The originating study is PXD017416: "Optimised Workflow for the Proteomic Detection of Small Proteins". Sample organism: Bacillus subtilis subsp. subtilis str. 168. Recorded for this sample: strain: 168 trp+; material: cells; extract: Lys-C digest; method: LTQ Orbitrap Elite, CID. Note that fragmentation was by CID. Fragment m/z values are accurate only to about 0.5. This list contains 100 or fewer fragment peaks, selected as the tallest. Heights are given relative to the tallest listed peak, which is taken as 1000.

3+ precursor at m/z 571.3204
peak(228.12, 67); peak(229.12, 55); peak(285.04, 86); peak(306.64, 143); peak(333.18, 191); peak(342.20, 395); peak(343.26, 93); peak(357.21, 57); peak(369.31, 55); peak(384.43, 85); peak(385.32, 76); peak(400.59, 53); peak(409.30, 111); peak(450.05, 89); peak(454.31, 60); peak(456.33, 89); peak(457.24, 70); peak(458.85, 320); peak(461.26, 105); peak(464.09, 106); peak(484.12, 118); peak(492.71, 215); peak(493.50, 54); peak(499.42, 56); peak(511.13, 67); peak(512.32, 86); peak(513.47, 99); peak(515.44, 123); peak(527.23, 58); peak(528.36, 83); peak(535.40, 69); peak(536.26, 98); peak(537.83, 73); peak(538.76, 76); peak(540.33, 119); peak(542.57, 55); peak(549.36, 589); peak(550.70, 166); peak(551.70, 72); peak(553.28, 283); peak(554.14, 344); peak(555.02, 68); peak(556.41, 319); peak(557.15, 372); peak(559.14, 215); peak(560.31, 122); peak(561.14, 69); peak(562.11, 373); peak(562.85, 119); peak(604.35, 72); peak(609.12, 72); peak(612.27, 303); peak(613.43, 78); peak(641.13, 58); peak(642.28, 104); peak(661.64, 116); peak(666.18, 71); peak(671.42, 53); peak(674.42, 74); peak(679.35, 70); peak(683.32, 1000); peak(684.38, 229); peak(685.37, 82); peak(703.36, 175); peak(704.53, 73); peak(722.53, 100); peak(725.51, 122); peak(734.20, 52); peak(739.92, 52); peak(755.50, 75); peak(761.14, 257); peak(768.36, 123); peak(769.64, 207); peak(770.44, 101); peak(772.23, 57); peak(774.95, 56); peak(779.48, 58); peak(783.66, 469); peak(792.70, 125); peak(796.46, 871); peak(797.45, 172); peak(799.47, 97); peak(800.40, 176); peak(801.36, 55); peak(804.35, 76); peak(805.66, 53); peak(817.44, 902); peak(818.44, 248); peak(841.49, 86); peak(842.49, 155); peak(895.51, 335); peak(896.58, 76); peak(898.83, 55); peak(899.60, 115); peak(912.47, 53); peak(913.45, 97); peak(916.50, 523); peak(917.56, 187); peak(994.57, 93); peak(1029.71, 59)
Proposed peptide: [Carbamyl]-GQRVQAIVNELKGEK 0.80
Precursor neutral mass: 1710.939 Da
Fragment ions: 306.64 is b(5)++ | 333.18 is y(3)+ | 342.20 is b(6)++ | 357.21 is a(3)+ | 409.30 is y(7)++ | 458.85 is y(8)++ | 461.26 is y(4)+ | 515.44 is y(9)++ | 612.27 is b(5)+ | 613.43 is b(5)+ isotope | 683.32 is b(6)+ | 684.38 is b(6)+ isotope | 703.36 is y(6)+ | 704.53 is y(6)+ isotope | 783.66 is b(14)++ | 796.46 is b(7)+ | 797.45 is b(7)+ isotope | 799.47 is y(7)-H2O+ | 800.40 is y(7)-NH3+ | 801.36 is y(7)-NH3+ isotope | 817.44 is y(7)+ | 818.44 is y(7)+ isotope | 895.51 is b(8)+ | 896.58 is b(8)+ isotope | 916.50 is y(8)+ | 917.56 is y(8)+ isotope | 1029.71 is y(9)+